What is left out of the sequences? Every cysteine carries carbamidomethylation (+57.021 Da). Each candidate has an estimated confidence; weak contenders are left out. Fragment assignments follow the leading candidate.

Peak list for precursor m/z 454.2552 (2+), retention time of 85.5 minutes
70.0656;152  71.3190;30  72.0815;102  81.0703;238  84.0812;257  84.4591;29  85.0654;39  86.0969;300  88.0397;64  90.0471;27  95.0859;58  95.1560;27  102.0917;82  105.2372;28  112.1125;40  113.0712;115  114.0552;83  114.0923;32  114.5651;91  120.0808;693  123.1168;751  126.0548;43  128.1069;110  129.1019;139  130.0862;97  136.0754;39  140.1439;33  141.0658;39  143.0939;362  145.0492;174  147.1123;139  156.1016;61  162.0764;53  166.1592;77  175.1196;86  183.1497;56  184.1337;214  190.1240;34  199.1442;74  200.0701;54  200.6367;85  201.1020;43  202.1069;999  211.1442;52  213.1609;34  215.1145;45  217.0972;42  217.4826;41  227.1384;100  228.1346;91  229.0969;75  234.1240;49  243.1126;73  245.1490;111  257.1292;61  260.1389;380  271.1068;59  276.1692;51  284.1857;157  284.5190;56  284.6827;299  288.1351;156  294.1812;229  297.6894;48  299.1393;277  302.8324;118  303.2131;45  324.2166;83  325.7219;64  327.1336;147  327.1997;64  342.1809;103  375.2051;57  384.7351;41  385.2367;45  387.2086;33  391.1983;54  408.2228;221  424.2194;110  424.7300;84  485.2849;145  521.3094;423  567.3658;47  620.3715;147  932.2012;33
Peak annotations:
120.0808	immonium F
521.3094	y4
260.1389	a2
86.0969	immonium L/I
84.0812	immonium K-17
294.1812	y2
408.2228	y3
288.1351	b2
620.3715	y5
147.1123	y1
129.1019	y1-18
113.0712	a1
72.0815	immonium V
130.0862	y1-17
327.1997	internal VIN
271.1068	b2-17
375.2051	internal INF
391.1983	y3-17
276.1692	y2-18
141.0658	b1
387.2086	b3
ID: (+26.02)-NFVINFK (probable)
Mods: an acetaldehyde adduct on the N-terminus
Monoisotopic mass: 906.4963 Da
Error: -0.5 ppm
Bond coverage: 6 of 6
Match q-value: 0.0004
Protein match: Galectin-4 (Lgals4, Q8K419)
Location: 224-230
Organism: Mus musculus
Measured neutral mass: 906.496 Da
Order taken from the database: none

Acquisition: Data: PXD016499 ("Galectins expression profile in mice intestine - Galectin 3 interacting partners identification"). The sample was obtained from Mus musculus. Conditions of this sample: strain: C57BL/6; material: jejunum enterocytes. Enzymatic digestion was performed using trypsin. For these spectra the fragmentation method was HCD.